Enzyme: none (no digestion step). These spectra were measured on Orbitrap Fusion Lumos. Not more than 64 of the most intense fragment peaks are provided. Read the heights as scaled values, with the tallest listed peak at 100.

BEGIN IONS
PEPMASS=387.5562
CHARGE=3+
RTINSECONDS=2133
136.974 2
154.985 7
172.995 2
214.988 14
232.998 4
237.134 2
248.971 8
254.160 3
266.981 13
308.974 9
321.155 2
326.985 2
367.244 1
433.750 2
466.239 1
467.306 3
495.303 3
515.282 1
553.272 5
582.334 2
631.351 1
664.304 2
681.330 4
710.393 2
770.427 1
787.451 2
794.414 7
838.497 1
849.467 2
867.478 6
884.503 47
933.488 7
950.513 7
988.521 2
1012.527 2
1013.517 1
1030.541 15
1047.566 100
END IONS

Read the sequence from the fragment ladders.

The uncharged mass of the precursor at m/z 387.5562 (3+) is 1159.647 Da.

From a start of water plus a proton (19.018), the y ions read from the C-terminal end:
y(n) 466.239: +447.221 = an open gap
y(n) 553.272: +87.033 = S
y(n) 681.330: +128.058 = Q
y(n) 794.414: +113.084 = L/I
y(n) 950.513: +156.099 = R
y(n) 1047.566: +97.053 = P
What remains between the final y ion and the whole peptide (MH+)? 113.09 = L/I

So far the sequence reads LPRLQS<gap 447.221>, with masses in place of the unread parts. Any L could be I.

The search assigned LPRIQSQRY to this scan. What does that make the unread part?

- QRY: calculated 447.223, observed 447.221
Calculated mass 1159.646 Da; observed 1159.647 Da.

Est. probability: 99%
Matched peaks: 466.24: y3 +QRY; 553.27: y4 +S; 681.33: y5 +Q; 794.41: y6 +I; 950.51: y7 +R; 1047.57: y8 +P; 367.24: b3 +LPR; 321.16: y2-17; 664.30: y5-17; 933.49: y7-17; 1030.54: y8-17; 515.28: y8-18^2; 254.16: internal PR; 495.30: internal PRIQ; 582.33: internal PRIQS; 710.39: internal PRIQSQ